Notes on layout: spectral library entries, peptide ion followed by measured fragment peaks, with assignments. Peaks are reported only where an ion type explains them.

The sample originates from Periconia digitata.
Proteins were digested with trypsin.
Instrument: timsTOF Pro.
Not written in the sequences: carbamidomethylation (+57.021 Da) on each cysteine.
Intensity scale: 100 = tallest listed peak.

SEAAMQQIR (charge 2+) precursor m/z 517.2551
288.114, 3 (b3)
359.153, 7 (b4)
409.214, 3 (y7^2)
416.253, 9 (y3)
544.316, 28 (y4)
675.357, 48 (y5)
729.370, 3 (y6-17)
746.393, 56 (y6)
800.402, 3 (y7-17)
817.431, 100 (y7)
928.453, 3 (y8-18)
946.469, 3 (y8)
Estimated probability: 0.99

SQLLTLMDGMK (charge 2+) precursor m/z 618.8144
216.093, 2 (b2)
304.095, 3 (int(MDG))
312.153, 3 (b3-17)
329.176, 10 (b3)
424.252, 2 (b4-18)
450.200, 4 (y4)
525.297, 7 (b5-18)
543.308, 5 (b5)
581.236, 12 (y5)
609.806, 4 (prec-18^2)
694.320, 30 (y6)
777.357, 7 (y7-18)
795.370, 100 (y7)
890.438, 5 (y8-18)
908.449, 75 (y8)
1003.526, 5 (y9-18)
1021.536, 82 (y9)
1131.572, 12 (y10-18)
1149.605, 6 (y10)
Estimated probability: 0.99